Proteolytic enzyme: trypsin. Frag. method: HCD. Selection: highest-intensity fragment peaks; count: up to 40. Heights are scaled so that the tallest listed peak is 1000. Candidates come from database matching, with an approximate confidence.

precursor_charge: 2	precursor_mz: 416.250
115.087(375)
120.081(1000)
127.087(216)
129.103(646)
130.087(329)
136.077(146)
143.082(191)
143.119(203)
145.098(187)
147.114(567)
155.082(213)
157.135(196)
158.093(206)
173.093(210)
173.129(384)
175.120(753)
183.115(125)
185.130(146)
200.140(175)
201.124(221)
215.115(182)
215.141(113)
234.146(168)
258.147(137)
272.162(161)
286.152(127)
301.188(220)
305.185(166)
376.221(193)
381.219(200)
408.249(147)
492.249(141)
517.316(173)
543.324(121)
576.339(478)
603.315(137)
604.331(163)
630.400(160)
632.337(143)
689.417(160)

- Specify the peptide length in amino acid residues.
  The peptide is 9 residues long.

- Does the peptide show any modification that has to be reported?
  No modifications to list.

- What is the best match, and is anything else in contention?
  AAISIAASK
Chance of being right: 99%

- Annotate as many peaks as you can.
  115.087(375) [a2]
120.081(1000) [unknown]
127.087(216) [unknown]
129.103(646) [y1-H2O]
130.087(329) [y1-NH3]
136.077(146) [unknown]
143.082(191) [b2]
143.119(203) [unknown]
145.098(187) [unknown]
147.114(567) [y1]
155.082(213) [unknown]
157.135(196) [unknown]
158.093(206) [unknown]
173.093(210) [unknown]
173.129(384) [unknown]
175.120(753) [unknown]
183.115(125) [unknown]
185.130(146) [unknown]
200.140(175) [unknown]
201.124(221) [unknown]
215.115(182) [unknown]
215.141(113) [unknown]
234.146(168) [y2]
258.147(137) [unknown]
272.162(161) [internal AIS]
286.152(127) [unknown]
301.188(220) [unknown]
305.185(166) [y3]
376.221(193) [y4]
381.219(200) [unknown]
408.249(147) [unknown]
492.249(141) [unknown]
517.316(173) [unknown]
543.324(121) [unknown]
576.339(478) [y6]
603.315(137) [unknown]
604.331(163) [unknown]
630.400(160) [unknown]
632.337(143) [unknown]
689.417(160) [y7]

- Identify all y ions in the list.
  y1, y2, y3, y4, y6 and y7.

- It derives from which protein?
  Large ribosomal subunit protein uL16c (rpl16, Q95H50), residues 116 to 124; the same sequence is also encoded elsewhere (other genes: 4).